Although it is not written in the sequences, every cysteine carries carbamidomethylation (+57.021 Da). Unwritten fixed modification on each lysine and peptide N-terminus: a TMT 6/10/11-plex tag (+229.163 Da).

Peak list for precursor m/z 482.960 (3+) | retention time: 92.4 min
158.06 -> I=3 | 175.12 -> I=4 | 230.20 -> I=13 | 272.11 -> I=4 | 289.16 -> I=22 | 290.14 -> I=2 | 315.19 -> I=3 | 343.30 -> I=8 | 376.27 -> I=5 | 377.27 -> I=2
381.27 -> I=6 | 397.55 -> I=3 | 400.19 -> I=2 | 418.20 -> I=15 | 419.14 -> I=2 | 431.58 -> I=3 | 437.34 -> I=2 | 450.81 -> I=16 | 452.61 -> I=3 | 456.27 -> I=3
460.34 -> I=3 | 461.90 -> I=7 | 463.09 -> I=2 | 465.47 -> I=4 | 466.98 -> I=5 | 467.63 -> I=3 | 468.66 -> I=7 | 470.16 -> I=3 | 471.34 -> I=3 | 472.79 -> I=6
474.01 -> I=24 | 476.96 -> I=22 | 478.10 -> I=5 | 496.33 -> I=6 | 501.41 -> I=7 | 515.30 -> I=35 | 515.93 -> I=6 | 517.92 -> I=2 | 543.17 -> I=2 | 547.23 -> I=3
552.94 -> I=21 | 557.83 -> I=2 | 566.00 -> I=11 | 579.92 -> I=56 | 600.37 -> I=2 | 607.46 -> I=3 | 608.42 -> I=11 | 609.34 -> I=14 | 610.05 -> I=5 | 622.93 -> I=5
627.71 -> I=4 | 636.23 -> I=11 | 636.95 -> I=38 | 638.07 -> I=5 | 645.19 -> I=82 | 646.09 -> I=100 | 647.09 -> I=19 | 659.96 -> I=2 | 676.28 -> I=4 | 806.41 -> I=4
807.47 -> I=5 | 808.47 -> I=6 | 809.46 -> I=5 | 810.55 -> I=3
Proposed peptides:
  ILSKEEGGR (high, 99%)
Modified residues: only the fixed ones | Chemical formula: C57[13C]8H113N15[15N]2O19 | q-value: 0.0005 | Observed mass: 1445.858 Da | Specificity: one end was not made by the enzyme
Assignments: y1 175.12; y3 289.16; b1 343.30; y4 418.20; y4 isotope 419.14; b4²⁺ 450.81; b2 456.27; prec-H2O³⁺ 476.96; y7²⁺ 496.33; b5²⁺ or a3 515.30; y5 547.23; y8²⁺ 552.94; b6²⁺ 579.92; b7²⁺ 608.42; b8²⁺ 636.95

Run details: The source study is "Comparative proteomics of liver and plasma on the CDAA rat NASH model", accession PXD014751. Taxonomy: Rattus norvegicus. Proteins were cut into peptides with trypsin. Instrument: Orbitrap Fusion Lumos (fragmentation by CID). Expect fragment mass errors of up to 0.5 m/z.